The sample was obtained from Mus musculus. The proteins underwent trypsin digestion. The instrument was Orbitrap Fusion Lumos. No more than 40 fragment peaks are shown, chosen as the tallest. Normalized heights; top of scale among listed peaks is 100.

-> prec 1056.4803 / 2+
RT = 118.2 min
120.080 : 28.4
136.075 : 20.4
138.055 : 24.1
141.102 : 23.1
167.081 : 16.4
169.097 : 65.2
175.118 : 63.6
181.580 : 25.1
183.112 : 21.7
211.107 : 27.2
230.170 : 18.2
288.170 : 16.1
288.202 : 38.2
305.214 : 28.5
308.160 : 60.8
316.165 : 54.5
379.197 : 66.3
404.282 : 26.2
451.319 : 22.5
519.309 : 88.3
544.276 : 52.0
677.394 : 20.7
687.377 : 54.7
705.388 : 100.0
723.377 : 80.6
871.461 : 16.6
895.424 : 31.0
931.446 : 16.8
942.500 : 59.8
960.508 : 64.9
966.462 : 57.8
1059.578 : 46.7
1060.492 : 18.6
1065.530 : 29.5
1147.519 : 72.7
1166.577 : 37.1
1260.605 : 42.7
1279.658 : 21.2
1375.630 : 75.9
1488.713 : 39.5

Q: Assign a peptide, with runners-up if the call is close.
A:
1. (+42.01)-S(+79.97)VPAFIDISEEDQAAELR: confident, 99%

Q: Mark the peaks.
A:
175.12 → y1
288.20 → y2
687.38 → y6
931.45 → y8
1060.49 → y9
1147.52 → y10
1260.61 → y11
1375.63 → y12
1488.71 → y13
211.11 → b2-H3PO4
308.16 → b3-H3PO4
379.20 → b4-H3PO4
316.17 → internal PAF
544.28 → internal PAFID
120.08 → Imm-F

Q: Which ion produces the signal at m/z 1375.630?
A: Peak m/z 1375.630 -> y12: the last 12 residues (DISEEDQAAELR), charge 1+.

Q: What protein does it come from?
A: Eukaryotic translation initiation factor 3 subunit M (Eif3m, Q99JX4), residues 2 to 19.

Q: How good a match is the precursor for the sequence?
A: Referenced to the computed m/z of 1056.4803, the error is 0.0 ppm.

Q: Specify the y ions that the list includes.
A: y1, y2, y6, y8, y9, y10, y11, y12 and y13.